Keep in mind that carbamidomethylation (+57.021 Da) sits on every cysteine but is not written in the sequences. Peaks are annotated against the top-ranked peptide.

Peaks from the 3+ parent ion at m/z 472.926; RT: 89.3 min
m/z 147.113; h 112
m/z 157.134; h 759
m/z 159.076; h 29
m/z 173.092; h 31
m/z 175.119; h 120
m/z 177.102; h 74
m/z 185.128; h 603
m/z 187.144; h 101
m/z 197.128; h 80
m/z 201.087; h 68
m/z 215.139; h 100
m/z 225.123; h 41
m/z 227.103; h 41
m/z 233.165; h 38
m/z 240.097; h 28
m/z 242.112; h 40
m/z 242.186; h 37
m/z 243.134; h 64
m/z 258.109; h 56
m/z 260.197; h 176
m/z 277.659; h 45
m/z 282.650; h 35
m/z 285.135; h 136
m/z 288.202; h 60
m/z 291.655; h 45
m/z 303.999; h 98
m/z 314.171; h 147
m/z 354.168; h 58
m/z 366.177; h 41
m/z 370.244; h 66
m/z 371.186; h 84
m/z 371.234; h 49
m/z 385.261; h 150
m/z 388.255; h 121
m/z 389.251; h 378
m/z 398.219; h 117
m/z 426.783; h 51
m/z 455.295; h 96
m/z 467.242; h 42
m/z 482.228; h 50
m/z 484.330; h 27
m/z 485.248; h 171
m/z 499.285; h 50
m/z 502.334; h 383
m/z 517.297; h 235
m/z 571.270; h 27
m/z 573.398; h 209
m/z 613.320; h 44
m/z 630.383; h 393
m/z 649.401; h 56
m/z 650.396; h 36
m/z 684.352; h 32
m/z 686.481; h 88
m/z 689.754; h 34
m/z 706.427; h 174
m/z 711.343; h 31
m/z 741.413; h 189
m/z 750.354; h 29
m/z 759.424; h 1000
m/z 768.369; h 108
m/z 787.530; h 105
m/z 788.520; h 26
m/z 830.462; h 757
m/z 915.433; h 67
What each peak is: 175.119 = y1, 288.202 = y2, 389.251 = y3, 502.334 = y4, 649.401 = y5, 706.427 = y6, 285.135 = b2, 398.219 = b3, 485.248 = b4, 291.655 = b5 2+, 711.343 = b6, 768.369 = b7, 915.433 = b8, 371.234 = y3-H2O, 484.330 = y4-H2O, 282.650 = b5-H2O 2+, 750.354 = b7-H2O
Putative peptide: FHISPEGFLTIR (99%)
Modified residues: none; Bonds covered: 10 of 11; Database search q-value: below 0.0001; Neutral mass: 1415.756 Da; Residues whose order the peaks leave open: F1-H2

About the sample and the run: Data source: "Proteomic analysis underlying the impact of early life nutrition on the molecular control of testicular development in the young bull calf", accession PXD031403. Sampled organism(s): Bos taurus. Sample conditions: material: testes parenchyma. Enzyme: trypsin. These are HCD spectra acquired on Q Exactive.